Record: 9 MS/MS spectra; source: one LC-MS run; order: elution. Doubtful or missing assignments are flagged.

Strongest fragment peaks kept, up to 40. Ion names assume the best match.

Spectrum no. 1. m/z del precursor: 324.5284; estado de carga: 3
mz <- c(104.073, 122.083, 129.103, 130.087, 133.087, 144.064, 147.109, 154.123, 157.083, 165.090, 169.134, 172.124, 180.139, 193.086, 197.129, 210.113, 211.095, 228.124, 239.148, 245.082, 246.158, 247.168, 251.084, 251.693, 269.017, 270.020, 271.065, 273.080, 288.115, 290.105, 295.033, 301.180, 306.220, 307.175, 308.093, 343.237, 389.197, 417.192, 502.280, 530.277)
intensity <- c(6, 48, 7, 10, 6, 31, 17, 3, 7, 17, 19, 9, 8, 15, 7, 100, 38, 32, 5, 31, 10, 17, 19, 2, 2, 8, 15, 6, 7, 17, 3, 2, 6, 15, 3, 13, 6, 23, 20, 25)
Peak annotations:
| m/z | ion |
|---|---|
| 343.237 | y3 |
| 172.124 | y3^2 |
| 417.192 | b3 |
| 530.277 | b4 |
| 129.103 | y1-18 |
| 130.087 | y1-17 |
| 389.197 | a3 |
| 502.280 | a4 |
Match: MRELVPVK (80%)

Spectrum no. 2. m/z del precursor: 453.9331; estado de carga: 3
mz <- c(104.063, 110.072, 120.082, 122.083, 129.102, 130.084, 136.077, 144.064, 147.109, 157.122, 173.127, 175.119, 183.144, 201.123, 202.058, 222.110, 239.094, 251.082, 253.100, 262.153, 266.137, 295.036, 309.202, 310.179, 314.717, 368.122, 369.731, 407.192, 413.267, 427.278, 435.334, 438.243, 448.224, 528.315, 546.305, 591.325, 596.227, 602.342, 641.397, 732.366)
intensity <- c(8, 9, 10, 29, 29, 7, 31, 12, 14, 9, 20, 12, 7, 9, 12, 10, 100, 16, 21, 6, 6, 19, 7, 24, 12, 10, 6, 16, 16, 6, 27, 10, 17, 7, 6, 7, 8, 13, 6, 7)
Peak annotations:
| m/z | ion |
|---|---|
| 175.119 | y1 |
| 314.717 | y5^2 |
| 602.342 | y10^2 |
| 546.305 | b4 |
| 732.366 | b6 |
| 427.278 | y3-17 |
| 120.082 | Imm-F |
Match: RLFEGEALIRR (90%)

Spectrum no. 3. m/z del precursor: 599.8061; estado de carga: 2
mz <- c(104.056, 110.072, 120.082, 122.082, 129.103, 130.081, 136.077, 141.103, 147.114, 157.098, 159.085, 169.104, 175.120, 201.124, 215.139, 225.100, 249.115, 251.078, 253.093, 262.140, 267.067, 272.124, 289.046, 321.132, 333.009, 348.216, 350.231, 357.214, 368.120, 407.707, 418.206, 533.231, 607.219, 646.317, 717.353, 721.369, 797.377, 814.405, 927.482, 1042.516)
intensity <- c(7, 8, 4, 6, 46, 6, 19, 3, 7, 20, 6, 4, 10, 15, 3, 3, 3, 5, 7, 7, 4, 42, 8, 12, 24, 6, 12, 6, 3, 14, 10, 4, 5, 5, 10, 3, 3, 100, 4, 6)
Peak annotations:
| m/z | ion |
|---|---|
| 175.120 | y1 |
| 418.206 | y3 |
| 533.231 | y4 |
| 646.317 | y5 |
| 717.353 | y6 |
| 814.405 | y7 |
| 407.707 | y7^2 |
| 927.482 | y8 |
| 1042.516 | y9 |
| 157.098 | b2 |
| 272.124 | b3 |
| 797.377 | y7-17 |
| 129.103 | a2 |
Match: GVDIPALDQDR (99%)

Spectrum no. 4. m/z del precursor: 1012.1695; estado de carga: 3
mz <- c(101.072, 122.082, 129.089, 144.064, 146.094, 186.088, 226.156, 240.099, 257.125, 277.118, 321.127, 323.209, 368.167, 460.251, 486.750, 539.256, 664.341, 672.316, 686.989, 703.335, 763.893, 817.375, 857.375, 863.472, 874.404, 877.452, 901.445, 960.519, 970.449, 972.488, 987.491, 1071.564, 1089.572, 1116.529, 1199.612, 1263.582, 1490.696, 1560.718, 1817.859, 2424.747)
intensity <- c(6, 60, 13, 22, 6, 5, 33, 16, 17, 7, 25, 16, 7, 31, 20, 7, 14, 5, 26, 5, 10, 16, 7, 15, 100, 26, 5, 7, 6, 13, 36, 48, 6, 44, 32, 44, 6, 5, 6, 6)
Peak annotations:
| m/z | ion |
|---|---|
| 460.251 | y4 |
| 703.335 | y6 |
| 817.375 | y7 |
| 874.404 | y8 |
| 987.491 | y9 |
| 1116.529 | y10 |
| 1263.582 | y11 |
| 1490.696 | y13 |
| 1817.859 | y16 |
| 1089.572 | b10 |
| 857.375 | y8-17 |
| 970.449 | y9-17 |
| 901.445 | b8-18 |
| 972.488 | b9-18 |
| 486.750 | b9-18^2 |
| 1071.564 | b10-18 |
| 1199.612 | b11-18 |
| 664.341 | b12-18^2 |
| 763.893 | b14-18^2 |
| 877.452 | b16-18^2 |
| 186.088 | internal NA |
| 226.156 | internal PK |
| 257.125 | internal QQ |
| 277.118 | internal FE |
| 323.209 | internal PPK |
| 539.256 | internal PQQNA |
| 101.072 | Imm-Q |
Match: EPPKPQQNAVQQQANLFEIGNNEGQQK (90%)

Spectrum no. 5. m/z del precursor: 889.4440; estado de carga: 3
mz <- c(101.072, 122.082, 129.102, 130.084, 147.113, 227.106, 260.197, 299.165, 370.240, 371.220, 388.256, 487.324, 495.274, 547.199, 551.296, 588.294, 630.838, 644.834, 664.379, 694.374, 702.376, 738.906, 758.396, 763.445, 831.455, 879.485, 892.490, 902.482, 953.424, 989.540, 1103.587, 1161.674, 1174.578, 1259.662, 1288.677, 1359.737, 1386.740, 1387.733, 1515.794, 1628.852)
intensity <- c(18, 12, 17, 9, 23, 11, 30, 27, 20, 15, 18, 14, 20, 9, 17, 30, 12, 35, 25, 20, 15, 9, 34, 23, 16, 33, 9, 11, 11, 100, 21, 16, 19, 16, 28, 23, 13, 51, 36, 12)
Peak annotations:
| m/z | ion |
|---|---|
| 551.296 | y4 |
| 664.379 | y5 |
| 763.445 | y6 |
| 892.490 | y7 |
| 989.540 | y8 |
| 495.274 | y8^2 |
| 1103.587 | y9 |
| 547.199 | b5 |
| 953.424 | b9 |
| 101.072 | Imm-Q |
Match: DSTNEVVAHPVAQNTNPEVLTFQR (90%)

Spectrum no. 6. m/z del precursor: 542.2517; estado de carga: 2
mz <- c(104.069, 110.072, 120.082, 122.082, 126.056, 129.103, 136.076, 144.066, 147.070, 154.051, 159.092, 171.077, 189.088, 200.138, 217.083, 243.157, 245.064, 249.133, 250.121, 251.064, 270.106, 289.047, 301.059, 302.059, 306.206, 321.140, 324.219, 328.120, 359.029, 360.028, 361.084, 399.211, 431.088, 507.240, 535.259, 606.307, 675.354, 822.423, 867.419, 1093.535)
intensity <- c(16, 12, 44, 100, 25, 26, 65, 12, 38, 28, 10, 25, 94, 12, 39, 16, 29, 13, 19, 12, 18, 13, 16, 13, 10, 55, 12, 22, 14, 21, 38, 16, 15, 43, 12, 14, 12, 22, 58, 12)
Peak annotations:
| m/z | ion |
|---|---|
| 250.121 | y2 |
| 507.240 | y4 |
| 606.307 | y5 |
| 867.419 | y8 |
| 217.083 | b2 |
| 129.103 | y1-18 |
| 189.088 | a2 |
| 120.082 | Imm-F |
| 159.092 | Imm-W |
Match: SEGGFVWACK (90%)

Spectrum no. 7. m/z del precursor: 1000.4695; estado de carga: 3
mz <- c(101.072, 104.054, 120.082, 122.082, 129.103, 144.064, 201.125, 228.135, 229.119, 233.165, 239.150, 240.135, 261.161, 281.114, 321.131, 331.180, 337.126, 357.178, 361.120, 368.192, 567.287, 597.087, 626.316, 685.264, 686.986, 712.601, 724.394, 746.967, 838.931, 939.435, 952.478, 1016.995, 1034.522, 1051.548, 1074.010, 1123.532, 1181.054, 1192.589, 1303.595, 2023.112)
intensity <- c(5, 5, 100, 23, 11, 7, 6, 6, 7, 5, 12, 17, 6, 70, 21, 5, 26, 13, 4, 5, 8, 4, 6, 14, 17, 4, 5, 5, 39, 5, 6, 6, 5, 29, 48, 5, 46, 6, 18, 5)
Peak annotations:
| m/z | ion |
|---|---|
| 281.114 | y2 |
| 229.119 | b2 |
| 357.178 | b3 |
| 724.394 | b7 |
| 1051.548 | b10 |
| 838.931 | b16^2 |
| 1074.010 | b20^2 |
| 1123.532 | b21^2 |
| 1181.054 | b22^2 |
| 1303.595 | b25^2 |
| 1034.522 | b10-17 |
| 201.125 | a2 |
| 228.135 | internal GGL |
| 240.135 | internal PAA |
| 368.192 | internal PAAQ |
| 567.287 | internal PAAQQA |
| 685.264 | internal PEEDVD |
| 104.054 | Imm-M |
| 120.082 | Imm-F |
Match: VEQKPAAQQAPAKAEEPEEDVDMGGLFD (90%)

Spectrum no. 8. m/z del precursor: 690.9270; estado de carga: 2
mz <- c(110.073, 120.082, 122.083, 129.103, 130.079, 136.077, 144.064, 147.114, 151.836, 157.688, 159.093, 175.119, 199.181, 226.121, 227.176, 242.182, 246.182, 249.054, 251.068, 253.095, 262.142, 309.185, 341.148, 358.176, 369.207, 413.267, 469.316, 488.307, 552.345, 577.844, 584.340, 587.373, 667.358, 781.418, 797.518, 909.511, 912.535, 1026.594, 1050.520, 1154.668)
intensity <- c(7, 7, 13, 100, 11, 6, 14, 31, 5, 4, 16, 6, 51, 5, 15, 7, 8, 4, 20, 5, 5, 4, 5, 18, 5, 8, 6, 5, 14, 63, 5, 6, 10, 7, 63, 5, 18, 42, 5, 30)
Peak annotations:
| m/z | ion |
|---|---|
| 147.114 | y1 |
| 246.182 | y2 |
| 488.307 | y4 |
| 587.373 | y5 |
| 797.518 | y7 |
| 912.535 | y8 |
| 1026.594 | y9 |
| 1154.668 | y10 |
| 577.844 | y10^2 |
| 227.176 | b2 |
| 469.316 | b4 |
| 584.340 | b5 |
| 129.103 | y1-18 |
| 199.181 | a2 |
| 358.176 | internal KND |
| 552.345 | internal PLVEL |
Match: LIKNDPLVELVK (99%)

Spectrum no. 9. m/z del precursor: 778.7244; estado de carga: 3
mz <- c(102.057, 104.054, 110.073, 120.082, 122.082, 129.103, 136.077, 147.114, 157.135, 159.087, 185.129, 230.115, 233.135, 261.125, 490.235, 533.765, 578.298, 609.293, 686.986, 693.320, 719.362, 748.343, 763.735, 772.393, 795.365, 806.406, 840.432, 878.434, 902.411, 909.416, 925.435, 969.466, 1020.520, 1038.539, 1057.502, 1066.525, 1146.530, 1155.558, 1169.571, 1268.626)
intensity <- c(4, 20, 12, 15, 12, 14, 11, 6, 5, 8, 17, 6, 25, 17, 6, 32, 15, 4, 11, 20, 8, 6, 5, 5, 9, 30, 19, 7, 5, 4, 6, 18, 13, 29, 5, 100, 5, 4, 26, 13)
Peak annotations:
| m/z | ion |
|---|---|
| 147.114 | y1 |
| 578.298 | y5 |
| 693.320 | y6 |
| 806.406 | y7 |
| 969.466 | y8 |
| 1066.525 | y9 |
| 533.765 | y9^2 |
| 185.129 | b2 |
| 840.432 | b8 |
| 1038.539 | b10 |
| 1169.571 | b11 |
| 1268.626 | b12 |
| 129.103 | y1-18 |
| 1020.520 | b10-18 |
| 157.135 | a2 |
| 261.125 | internal PY |
| 104.054 | Imm-M |
| 110.073 | Imm-H |
| 120.082 | Imm-F |
| 136.077 | Imm-Y |
Match: IAIFGNHSPTMVPYIDQMTAK (99%)

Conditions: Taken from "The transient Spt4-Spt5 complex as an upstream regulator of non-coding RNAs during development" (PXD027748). The sample derives from Paramecium tetraurelia. Sample details: material: whole-cell extract; time: beginning of sexual cycle (meiosis); medium: WGP medium, then starved; extract: anti-FLAG immunoprecipitate. Peptides were produced with trypsin as the protease. Instrument: Q Exactive.